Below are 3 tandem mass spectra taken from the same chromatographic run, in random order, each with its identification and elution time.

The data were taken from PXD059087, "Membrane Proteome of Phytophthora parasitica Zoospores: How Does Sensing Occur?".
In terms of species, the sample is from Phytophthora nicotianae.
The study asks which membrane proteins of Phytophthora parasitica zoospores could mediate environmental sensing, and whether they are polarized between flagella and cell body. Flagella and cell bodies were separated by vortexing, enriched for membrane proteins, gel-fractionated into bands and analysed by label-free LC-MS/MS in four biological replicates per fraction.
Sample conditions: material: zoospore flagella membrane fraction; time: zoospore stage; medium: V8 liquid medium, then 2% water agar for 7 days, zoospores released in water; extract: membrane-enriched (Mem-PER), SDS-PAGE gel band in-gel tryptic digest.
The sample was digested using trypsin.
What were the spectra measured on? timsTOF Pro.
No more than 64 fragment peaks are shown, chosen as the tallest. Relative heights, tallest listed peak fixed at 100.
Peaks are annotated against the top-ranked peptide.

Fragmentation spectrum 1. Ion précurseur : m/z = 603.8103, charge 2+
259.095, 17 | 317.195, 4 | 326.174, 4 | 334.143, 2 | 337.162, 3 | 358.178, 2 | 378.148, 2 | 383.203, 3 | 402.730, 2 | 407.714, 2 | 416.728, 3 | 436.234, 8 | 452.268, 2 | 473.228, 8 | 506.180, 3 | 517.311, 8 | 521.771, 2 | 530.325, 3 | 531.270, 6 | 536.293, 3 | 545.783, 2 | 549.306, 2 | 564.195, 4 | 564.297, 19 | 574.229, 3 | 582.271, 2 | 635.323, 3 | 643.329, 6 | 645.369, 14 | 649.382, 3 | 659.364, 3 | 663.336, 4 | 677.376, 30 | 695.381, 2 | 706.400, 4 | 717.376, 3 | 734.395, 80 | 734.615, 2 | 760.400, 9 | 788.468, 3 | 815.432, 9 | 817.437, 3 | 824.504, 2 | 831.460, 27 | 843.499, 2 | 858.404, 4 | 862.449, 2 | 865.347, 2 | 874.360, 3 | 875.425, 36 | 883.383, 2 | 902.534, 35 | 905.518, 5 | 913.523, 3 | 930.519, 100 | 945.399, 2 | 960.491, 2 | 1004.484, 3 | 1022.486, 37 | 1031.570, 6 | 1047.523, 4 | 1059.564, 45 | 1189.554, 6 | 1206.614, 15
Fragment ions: 473.228 is y4; 643.329 is y6; 436.234 is b5; 564.297 is b6; 677.376 is b7; 734.395 is b8; 831.460 is b9; 930.519 is b10; 1059.564 is b11; 259.095 is y2-18; 659.364 is b7-18; 717.376 is b8-17; 407.714 is b9-17^2; 521.771 is b11-17^2; 536.293 is a6; 649.382 is a7; 706.400 is a8; 1031.570 is a11; 1206.614 is parent; 326.174 is int(PVE); 337.162 is int(HAQ)
Peptide: VGAHAQLGPVEE - high
RT: 16.2 min

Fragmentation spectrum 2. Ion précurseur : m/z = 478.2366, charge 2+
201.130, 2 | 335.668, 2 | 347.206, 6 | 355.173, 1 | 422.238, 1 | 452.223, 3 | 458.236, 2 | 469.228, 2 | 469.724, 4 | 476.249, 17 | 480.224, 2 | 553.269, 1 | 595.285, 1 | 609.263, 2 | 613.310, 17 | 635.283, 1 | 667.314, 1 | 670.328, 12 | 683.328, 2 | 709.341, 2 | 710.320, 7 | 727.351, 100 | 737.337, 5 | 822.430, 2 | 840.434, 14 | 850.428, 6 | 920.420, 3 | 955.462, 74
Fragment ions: 347.206 is y3; 476.249 is y4; 613.310 is y5; 670.328 is y6; 335.668 is y6^2; 727.351 is y7; 840.434 is y8; 480.224 is b5; 609.263 is b6; 710.320 is b7; 458.236 is y4-18; 709.341 is y7-18; 355.173 is y7-18^2; 822.430 is y8-18; 469.228 is parent-18^2; 469.724 is parent-17^2; 955.462 is parent
Peptide: DLGGHETAR - high
RT: 11.9 min

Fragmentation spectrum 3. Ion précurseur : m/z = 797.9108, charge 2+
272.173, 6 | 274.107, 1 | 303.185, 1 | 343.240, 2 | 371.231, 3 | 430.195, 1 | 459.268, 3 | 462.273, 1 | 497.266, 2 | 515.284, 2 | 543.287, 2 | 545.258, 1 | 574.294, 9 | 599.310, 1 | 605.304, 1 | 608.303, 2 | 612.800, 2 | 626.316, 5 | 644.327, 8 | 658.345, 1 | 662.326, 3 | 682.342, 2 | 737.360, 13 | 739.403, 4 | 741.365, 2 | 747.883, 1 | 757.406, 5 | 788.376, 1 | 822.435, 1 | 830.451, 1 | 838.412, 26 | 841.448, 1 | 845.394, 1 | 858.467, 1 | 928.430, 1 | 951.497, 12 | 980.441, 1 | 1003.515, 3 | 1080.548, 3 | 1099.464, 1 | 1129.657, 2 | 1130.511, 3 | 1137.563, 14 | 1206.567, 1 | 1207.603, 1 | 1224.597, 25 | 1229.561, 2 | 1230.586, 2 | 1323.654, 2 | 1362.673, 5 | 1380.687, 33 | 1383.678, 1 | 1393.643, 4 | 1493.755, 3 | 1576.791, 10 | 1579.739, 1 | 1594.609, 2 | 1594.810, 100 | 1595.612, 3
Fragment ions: 459.268 is y4; 574.294 is y5; 737.360 is y6; 838.412 is y7; 951.497 is y8; 1080.548 is y9; 1137.563 is y10; 1224.597 is y11; 612.800 is y11^2; 1323.654 is y12; 662.326 is y12^2; 1380.687 is y13; 1493.755 is y14; 371.231 is b4; 515.284 is b6; 644.327 is b7; 757.406 is b8; 858.467 is b9; 1206.567 is y11-18; 1362.673 is y13-18; 497.266 is b6-18; 626.316 is b7-18; 739.403 is b8-18; 1003.515 is b10-18; 1594.810 is parent; 274.107 is int(SGE)
Peptide: TIGVSGEITYN(deam)GVQR - high
RT: 23.8 min